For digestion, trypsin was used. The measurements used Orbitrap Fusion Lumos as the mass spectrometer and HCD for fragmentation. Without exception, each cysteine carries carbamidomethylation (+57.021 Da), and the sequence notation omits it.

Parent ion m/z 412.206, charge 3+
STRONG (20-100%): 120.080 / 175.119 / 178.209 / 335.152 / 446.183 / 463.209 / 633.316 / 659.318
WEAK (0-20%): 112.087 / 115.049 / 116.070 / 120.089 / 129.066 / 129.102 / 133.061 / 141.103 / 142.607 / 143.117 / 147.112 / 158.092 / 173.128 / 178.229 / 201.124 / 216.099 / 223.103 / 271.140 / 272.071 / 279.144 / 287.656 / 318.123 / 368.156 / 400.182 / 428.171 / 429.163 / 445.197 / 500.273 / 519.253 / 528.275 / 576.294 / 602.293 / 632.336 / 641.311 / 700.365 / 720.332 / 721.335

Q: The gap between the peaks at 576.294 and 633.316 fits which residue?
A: The distance between the peaks is 57.022, which fits the residue mass of glycine (G), 57.021.

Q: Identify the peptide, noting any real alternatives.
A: MK(+114.04)DLGIQCR, 0.99

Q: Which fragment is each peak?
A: y1 175.119 | y2 335.152 | y3 463.209 | y4 576.294 | y5 633.316 | b4 602.293 | b5 659.318 | y1-NH3 158.092 | y2-NH3 318.123 | y3-H2O 445.197 | y3-NH3 446.183 | b5-H2O 641.311 | int K(+114.04)DLG 528.275 | immonium R-NH3 112.087